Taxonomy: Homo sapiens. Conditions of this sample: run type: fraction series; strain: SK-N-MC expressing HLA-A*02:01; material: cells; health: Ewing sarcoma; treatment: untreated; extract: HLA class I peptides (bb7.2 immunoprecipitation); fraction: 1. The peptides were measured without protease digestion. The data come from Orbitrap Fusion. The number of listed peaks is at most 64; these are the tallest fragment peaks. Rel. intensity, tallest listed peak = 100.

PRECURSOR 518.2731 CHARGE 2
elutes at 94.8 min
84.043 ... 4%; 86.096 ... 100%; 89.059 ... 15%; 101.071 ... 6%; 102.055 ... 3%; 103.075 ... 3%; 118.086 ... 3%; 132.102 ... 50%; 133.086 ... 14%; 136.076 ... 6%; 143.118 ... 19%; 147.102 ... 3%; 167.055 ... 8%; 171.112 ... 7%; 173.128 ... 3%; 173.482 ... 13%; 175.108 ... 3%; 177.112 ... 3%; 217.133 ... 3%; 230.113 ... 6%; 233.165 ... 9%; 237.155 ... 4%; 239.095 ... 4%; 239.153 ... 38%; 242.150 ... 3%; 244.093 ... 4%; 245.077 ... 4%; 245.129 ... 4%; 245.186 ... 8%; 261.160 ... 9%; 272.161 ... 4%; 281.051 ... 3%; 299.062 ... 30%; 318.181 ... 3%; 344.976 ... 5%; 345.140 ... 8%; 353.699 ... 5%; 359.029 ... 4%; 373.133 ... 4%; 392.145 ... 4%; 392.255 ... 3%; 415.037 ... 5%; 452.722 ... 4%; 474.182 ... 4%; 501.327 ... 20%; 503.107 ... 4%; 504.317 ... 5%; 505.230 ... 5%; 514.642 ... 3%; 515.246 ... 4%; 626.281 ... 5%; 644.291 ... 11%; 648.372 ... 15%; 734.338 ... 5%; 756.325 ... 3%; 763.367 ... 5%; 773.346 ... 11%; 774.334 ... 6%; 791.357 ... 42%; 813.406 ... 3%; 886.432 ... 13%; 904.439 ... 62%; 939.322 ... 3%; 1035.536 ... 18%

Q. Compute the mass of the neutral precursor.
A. The expression (m/z − 1.00728) × 2 evaluates to 1034.532 Da.

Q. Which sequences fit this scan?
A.
#1 GITQDEFLL (99%)

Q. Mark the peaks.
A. 84.043 immonium E-H2O | 86.096 immonium L/I | 101.071 immonium Q | 102.055 immonium E | 132.102 y1 | 143.118 a2 | 171.112 b2 | 230.113 internal TQ | 233.165 internal FL-CO | 244.093 internal QD | 245.077 internal DE | 245.186 y2 | 261.160 internal FL | 272.161 b3 | 345.140 internal TQD | 373.133 internal QDE | 392.145 internal DEF | 392.255 y3 | 474.182 internal TQDE | 505.230 internal DEFL | 515.246 b5 | 626.281 b6-H2O | 644.291 b6 | 763.367 a7 | 773.346 b7-H2O | 774.334 b7-NH3 | 791.357 b7 | 886.432 b8-H2O | 904.439 b8 | 1035.536 prec